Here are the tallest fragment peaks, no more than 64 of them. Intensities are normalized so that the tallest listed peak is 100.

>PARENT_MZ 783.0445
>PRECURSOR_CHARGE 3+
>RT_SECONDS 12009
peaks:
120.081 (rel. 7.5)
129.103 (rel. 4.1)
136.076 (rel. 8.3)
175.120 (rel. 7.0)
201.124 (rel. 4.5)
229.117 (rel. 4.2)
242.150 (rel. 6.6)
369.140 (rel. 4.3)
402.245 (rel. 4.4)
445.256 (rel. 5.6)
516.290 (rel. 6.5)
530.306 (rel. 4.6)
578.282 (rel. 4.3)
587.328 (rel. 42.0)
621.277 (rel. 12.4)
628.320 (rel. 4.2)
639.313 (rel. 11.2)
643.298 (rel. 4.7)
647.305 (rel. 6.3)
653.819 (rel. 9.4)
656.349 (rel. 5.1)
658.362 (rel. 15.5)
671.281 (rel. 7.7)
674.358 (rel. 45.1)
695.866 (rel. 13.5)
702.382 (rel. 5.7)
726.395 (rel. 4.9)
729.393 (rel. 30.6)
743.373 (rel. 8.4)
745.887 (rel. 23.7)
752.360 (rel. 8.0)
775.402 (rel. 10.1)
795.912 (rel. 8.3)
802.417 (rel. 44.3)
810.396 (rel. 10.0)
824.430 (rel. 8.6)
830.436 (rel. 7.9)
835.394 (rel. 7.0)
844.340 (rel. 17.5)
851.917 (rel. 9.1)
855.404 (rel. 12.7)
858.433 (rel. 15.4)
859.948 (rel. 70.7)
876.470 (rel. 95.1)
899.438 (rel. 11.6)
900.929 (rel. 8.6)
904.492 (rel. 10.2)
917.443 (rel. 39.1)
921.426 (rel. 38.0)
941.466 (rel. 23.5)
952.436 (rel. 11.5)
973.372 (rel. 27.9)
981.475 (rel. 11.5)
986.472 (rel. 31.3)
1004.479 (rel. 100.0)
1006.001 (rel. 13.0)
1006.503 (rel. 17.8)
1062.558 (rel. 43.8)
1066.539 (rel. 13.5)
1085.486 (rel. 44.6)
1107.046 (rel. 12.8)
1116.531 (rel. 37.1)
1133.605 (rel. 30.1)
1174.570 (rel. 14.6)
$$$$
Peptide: QQEAEEEEIQASVFAAAAAAQR [99%]
Modified residues: none
Formula: C98H155N29O38
Calculated monoisotopic mass: 2346.1088 Da
Precursor mass error: +1.2 ppm
Backbone bonds with an ion: 12 of 21
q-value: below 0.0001
Source protein: Putative zinc finger protein (BN1205_036430, B9Q3J6)
Location: 168-189
Taxon: Toxoplasma gondii
Observed mass: 2346.112 Da
Order not fixed by the main ion series: Q1-E3, A4-E7, I9-Q10, S12-V13, A19-Q21
Peak assignments:
120.081 imm. F
175.120 y1
369.140 b3-NH3
445.256 y4
516.290 y5
587.328 y6
658.362 y7
729.393 y8
844.340 b7
876.470 y9
973.372 b8
981.475 y19++
1062.558 y11
1133.605 y12

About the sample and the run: The study's record names Homo sapiens and Toxoplasma gondii RH. The sample: strain: RH AP2XII-1 mAID / AP2XI-2 mAID; material: infected human foreskin fibroblast cells; genotype: AP2XII-1 and AP2XI-2 conditional double knockdown (auxin-inducible degron); treatment: indole-3-acetic acid (AP2 depletion); time: 48 h; medium: DMEM with 10% fetal bovine serum. The digest was prepared with trypsin. For these measurements the instrument was Q Exactive HF.